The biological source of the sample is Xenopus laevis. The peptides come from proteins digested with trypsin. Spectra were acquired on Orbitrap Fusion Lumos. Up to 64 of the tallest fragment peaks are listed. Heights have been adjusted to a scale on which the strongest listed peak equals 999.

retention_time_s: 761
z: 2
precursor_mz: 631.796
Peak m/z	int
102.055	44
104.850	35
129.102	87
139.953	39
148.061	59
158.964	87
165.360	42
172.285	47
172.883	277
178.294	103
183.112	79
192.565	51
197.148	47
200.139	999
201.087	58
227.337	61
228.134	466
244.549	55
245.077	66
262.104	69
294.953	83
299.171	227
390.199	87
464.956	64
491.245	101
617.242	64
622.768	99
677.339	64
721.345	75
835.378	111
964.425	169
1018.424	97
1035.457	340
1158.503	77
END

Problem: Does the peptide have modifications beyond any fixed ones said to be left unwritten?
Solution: Modifications to report: none.

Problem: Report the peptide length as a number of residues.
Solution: Residue count: 11.

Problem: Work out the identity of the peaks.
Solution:
ion	m/z
imm. E	102.055
y1	148.061
a2	200.139
internal-AE	201.087
b2	228.134
y2-NH3	245.077
y2	262.104
b3	299.171
y3	390.199
y4	491.245
y7	835.378
y8	964.425
y9-NH3	1018.424
y9	1035.457

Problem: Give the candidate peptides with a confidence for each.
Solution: NLAENTETKNE, confident

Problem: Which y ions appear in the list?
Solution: y1, y2, y3, y4, y7, y8 and y9.

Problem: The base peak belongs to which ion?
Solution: m/z 200.139: a2, the first 2 residues (NL), charge 1+, minus CO.

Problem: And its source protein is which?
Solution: Zinc finger protein 462 (znf462.L, A0A1L8HYI8), residues 2453 to 2463; it is shared, with other genes numbering 2.

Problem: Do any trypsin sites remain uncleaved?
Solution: 1 skipped, after K9.